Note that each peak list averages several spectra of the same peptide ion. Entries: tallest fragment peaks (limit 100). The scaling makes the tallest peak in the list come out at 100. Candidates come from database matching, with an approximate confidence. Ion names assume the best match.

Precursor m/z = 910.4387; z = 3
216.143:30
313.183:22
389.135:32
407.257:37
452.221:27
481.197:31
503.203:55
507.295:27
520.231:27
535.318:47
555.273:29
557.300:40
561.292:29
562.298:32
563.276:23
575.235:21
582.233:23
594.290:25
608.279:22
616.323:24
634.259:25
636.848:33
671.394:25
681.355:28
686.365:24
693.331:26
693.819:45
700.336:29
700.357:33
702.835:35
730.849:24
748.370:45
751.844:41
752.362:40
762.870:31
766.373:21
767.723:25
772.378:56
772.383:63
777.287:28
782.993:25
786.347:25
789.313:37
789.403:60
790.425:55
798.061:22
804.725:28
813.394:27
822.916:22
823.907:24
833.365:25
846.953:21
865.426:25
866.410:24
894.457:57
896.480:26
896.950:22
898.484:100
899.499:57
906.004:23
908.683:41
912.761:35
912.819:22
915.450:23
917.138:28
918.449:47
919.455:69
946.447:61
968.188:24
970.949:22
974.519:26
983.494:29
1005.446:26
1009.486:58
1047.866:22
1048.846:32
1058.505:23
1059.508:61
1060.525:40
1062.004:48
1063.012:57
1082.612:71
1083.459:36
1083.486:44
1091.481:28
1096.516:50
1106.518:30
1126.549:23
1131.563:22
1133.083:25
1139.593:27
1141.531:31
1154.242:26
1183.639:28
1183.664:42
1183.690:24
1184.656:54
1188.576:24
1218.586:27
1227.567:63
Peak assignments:
| m/z | ion |
|---|---|
| 407.26 | y3 +FLK |
| 535.32 | y4 +Q |
| 894.46 | y7 +PFD |
| 1009.49 | y8 +D |
| 1096.52 | y9 +S |
| 1227.57 | y10 +M |
| 1062.00 | y18^2 |
| 520.23 | b4 |
| 833.37 | b7 +SPE |
| 946.45 | b8 +L |
| 1059.51 | b9 +L |
| 1188.58 | b10 +E |
| 762.87 | y13-NH3^2 |
| 389.14 | b3-H2O |
| 503.20 | b4-NH3 |
| 918.45 | a8 |
| 1060.53 | b9 13C |
Best candidate: ENYISPELLESQVMSDPFDQFLK (99%)
Modified residues: none | Formula: C123H185N27O41S | Backbone bonds with an ion: 12 of 22 | Stretches of unproven order: E1-I4, P6-E7, S11-V13, P17-D19, F21-K23

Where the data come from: Organism: Zea mays. Fragmentation: CID.